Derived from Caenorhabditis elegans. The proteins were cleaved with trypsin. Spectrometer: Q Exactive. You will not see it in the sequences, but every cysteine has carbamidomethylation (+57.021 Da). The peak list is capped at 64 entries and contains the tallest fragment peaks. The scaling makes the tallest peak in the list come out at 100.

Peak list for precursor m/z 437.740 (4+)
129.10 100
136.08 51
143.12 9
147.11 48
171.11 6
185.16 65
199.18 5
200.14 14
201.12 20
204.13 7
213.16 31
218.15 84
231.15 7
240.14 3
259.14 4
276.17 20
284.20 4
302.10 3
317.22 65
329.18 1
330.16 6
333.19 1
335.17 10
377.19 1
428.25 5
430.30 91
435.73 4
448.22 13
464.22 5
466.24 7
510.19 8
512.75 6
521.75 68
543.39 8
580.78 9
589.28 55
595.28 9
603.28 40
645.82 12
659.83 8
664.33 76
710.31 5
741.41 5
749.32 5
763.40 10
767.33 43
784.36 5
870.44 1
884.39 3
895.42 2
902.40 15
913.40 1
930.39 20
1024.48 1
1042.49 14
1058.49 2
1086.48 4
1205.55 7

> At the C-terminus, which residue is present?
It is lysine (K).

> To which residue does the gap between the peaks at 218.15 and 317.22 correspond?
Gap of 99.07 observed, consistent with residue mass 99.07 for valine (V).

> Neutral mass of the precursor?
The value is 1746.931 Da, the product of (m/z − 1.00728) and 4.

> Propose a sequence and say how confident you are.
FKGTVAHEGDYLLVAK
Probability: 99%

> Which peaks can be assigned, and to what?
y1-H2O = 129.10, imm Y = 136.08, int(VA-CO) = 143.12, y1 = 147.11, int(VA) = 171.11, int(LV-CO) = 185.16, y2-H2O = 200.14, y2-NH3 = 201.12, int(LV) = 213.16, y2 = 218.15, b2-NH3 = 259.14, b2 = 276.17, int(LVA) = 284.20, int(EGD) = 302.10, y3 = 317.22, int(GTVA) = 329.18, b3 = 333.19, y4 = 430.30, b8^2 = 435.73, b10-H2O^2 = 512.75, b10^2 = 521.75, y5 = 543.39, b11^2 = 603.28, b12^2 = 659.83, b7 = 741.41, b8 = 870.44, b10-H2O = 1024.48, b10 = 1042.49, b11 = 1205.55

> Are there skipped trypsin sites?
Cleavage was missed after K2, for a total of 1.